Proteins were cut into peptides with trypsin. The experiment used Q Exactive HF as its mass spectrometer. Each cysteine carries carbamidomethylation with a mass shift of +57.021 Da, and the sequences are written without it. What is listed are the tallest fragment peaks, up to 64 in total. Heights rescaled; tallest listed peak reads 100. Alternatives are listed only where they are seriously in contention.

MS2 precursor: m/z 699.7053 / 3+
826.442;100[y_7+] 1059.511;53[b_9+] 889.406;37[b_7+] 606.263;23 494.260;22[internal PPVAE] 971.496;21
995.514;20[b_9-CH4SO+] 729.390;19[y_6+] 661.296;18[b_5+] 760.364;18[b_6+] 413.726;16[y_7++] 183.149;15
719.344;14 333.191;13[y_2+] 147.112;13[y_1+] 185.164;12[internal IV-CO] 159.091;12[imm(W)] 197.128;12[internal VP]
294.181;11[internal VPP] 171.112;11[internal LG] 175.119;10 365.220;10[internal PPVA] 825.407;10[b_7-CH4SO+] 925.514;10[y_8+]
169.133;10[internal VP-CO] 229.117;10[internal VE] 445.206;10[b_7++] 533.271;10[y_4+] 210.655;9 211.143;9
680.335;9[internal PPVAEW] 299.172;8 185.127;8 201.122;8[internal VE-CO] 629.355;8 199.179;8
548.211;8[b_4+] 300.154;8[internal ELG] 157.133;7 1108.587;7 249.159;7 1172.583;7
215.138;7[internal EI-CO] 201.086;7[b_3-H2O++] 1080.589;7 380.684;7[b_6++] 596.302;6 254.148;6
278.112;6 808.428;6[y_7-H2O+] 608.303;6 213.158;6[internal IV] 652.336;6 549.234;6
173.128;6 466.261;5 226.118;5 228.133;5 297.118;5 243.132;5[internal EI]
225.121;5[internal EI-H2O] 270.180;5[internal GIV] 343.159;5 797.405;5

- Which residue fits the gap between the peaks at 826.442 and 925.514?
  The observed gap, 99.072, agrees with the residue mass of valine (V), 99.068.

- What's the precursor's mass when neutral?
  Computed: 2096.094 Da. Method: (m/z − 1.00728) × 3.

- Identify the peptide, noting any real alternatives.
  M[Oxidation]RDEIVELGIVPPVAEWK
Conf.: near certain
Other candidates: none close

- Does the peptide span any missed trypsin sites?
  1; cleavage was missed after R2.

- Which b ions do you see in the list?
  b4, b5, b6, b7 and b9.